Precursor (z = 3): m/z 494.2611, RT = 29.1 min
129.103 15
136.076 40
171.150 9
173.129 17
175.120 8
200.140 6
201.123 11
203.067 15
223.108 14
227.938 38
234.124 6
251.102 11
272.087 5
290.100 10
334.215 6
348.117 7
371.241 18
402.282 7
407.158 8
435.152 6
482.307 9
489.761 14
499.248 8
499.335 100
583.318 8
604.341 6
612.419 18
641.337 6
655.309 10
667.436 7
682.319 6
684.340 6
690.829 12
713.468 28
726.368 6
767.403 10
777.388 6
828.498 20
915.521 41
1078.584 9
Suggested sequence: LSDSYSN[Deamidated]TLPVRK, 99%
Mods: deamidation on N7 | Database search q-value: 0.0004
Assigned peaks: 402.282 -> y(3) | 499.335 -> y(4) | 612.419 -> y(5) | 713.468 -> y(6) | 828.498 -> y(7) | 915.521 -> y(8) | 1078.584 -> y(9) | 583.318 -> y(10)^2 | 684.340 -> y(12)^2 | 201.123 -> b(2) | 129.103 -> y(1)-H2O | 482.307 -> y(4)-NH3 | 173.129 -> a(2) | 203.067 -> int. SD | 223.108 -> int. SY-CO | 251.102 -> int. SY | 272.087 -> int. SDS-H2O | 290.100 -> int. SDS | 136.076 -> imm(Y)

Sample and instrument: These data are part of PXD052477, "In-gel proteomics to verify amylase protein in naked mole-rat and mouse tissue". Species in the dataset: Mus musculus and Heterocephalus glaber. Sample conditions: extract: in-gel tryptic digest. Peptides were produced with trypsin as the protease. Measured on Orbitrap Exploris 480 (HCD).